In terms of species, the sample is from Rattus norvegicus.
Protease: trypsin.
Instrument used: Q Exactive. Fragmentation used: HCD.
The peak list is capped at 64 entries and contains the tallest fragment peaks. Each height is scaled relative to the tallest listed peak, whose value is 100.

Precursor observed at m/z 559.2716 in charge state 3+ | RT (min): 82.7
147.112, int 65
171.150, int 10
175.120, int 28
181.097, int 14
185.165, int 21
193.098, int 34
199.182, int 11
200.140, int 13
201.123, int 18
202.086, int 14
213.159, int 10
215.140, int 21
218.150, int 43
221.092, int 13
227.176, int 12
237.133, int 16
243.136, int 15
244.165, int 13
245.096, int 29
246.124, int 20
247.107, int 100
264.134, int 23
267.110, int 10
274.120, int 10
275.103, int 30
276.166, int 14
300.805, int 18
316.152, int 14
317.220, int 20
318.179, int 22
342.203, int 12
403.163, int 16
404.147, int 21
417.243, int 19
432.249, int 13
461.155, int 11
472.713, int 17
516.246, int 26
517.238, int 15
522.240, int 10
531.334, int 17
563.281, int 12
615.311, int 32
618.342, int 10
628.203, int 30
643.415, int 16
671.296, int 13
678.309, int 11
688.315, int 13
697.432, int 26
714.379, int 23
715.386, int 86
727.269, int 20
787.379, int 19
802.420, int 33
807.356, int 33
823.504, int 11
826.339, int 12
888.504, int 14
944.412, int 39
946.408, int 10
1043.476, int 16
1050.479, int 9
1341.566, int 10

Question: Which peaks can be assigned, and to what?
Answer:
| m/z | ion |
|---|---|
| 147.11 | y1+ |
| 218.15 | y2+ |
| 317.22 | y3+ |
| 432.25 | y4+ |
| 563.28 | y5+ |
| 678.31 | y6+ |
| 807.36 | y7+ |
| 944.41 | y8+ |
| 472.71 | y8++ |
| 1043.48 | y9+ |
| 522.24 | y9++ |
| 200.14 | y2-H2O+ |
| 201.12 | y2-NH3+ |
| 274.12 | b2-H2O+ |
| 275.10 | b2-NH3+ |
| 403.16 | b3-H2O+ |
| 404.15 | b3-NH3+ |
| 516.25 | b4-H2O+ |
| 517.24 | b4-NH3+ |
| 615.31 | b5-H2O+ |
| 714.38 | b6-H2O+ |
| 1341.57 | b11-H2O+ |
| 671.30 | b11-H2O++ |
| 264.13 | a2+ |
| 342.20 | int. ELV |

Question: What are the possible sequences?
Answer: QYELVVHEDMDVAK
Estimated probability: 0.99
Probably co-isolated: VKDTEDVPM[Oxidation]ILVGNK (3+), giving y3+ 318.18, y4+ 417.24, y6+ 643.42, b6+ 688.32, b7+ 787.38